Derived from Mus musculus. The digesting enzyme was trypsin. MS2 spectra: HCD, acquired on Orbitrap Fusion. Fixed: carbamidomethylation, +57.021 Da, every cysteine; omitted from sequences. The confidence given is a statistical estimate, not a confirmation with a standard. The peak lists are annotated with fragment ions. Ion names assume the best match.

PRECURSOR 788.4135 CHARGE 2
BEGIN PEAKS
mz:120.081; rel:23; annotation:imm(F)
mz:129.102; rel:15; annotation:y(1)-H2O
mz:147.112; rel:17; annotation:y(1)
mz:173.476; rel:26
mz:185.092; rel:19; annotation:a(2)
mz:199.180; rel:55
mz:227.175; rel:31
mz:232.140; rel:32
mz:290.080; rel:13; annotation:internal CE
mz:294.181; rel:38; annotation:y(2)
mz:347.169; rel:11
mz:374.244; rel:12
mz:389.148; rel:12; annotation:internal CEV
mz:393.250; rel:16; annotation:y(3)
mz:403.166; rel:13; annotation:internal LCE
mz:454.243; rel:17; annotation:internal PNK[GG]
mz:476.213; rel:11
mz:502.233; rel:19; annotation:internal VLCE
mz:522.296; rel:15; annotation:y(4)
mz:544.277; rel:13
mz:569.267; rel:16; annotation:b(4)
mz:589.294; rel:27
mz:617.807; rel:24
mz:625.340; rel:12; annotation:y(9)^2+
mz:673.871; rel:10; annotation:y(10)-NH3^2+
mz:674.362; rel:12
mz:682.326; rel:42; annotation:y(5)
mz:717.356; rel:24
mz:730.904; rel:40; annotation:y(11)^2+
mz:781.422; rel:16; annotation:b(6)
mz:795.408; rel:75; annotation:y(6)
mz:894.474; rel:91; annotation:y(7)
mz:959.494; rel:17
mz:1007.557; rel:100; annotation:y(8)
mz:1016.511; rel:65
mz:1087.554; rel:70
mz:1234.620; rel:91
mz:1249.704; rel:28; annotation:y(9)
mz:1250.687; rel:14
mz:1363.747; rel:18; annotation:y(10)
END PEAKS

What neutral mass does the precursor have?
Multiplying (m/z − 1.00728) by 2 gives a neutral mass of 1574.812 Da.

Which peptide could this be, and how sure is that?
DPNK[GG]LVLCEVFK, 99%

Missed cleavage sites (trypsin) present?
Zero.